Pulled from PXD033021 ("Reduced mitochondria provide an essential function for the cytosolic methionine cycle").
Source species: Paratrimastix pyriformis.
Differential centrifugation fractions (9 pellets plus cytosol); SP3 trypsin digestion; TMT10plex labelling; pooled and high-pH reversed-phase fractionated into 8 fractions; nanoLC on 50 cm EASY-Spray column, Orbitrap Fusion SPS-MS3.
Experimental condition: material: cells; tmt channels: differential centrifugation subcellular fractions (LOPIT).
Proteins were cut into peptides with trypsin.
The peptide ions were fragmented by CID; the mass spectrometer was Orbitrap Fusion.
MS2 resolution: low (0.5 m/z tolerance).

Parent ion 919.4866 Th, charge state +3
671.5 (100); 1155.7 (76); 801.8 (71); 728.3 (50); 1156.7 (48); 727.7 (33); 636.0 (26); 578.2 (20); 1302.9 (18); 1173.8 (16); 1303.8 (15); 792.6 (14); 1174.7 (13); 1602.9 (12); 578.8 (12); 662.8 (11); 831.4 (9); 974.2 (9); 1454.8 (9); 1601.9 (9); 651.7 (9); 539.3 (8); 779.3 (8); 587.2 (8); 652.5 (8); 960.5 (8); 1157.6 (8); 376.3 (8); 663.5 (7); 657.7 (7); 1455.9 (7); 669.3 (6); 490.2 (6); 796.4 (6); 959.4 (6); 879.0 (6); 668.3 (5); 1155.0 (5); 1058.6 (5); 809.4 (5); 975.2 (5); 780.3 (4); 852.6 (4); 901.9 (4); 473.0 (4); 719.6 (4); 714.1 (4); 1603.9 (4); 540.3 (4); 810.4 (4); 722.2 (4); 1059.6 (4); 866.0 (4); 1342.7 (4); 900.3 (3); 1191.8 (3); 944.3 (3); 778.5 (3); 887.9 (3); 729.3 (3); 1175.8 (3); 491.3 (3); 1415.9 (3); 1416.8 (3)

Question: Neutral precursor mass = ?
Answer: The calculation (m/z − 1.00728) × 3 returns 2755.438 Da.

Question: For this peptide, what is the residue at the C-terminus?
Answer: Lysine, i.e. K.

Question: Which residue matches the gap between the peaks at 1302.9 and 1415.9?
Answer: The interval measures 113.0 and matches leucine or isoleucine (L/I), residue mass 113.1.

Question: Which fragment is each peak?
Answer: 376.3 -> y1 +K[+229.1629] | 539.3 -> y2 +Y | 668.3 -> y3 +E | 796.4 -> y4 +Q | 959.4 -> y5 +Y | 1058.6 -> y6 +V | 1155.7 -> y7 +P | 1302.9 -> y8 +F | 1415.9 -> y9 +L | 490.2 -> b2 +[+229.1629]-EM | 587.2 -> b3 +P | 831.4 -> b5 +PF | 1173.8 -> b8 +LDN | 636.0 -> b9++ +P | 671.5 -> b10++ +A | 1454.8 -> b11 +L | 728.3 -> b11++ | 1601.9 -> b12 +F | 801.8 -> b12++ | 778.5 -> y4-H2O | 792.6 -> y11++ or b12-H2O++ | 540.3 -> y2 isotope | 1156.7 -> y7 isotope | 1174.7 -> b8 isotope | 1303.8 -> y8 isotope | 1416.8 -> y9 isotope | 1455.9 -> b11 isotope

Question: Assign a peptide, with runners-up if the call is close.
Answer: [+229.1629]-EMPPFLDNPALFPVYQEYK[+229.1629]
Posterior probability: 99%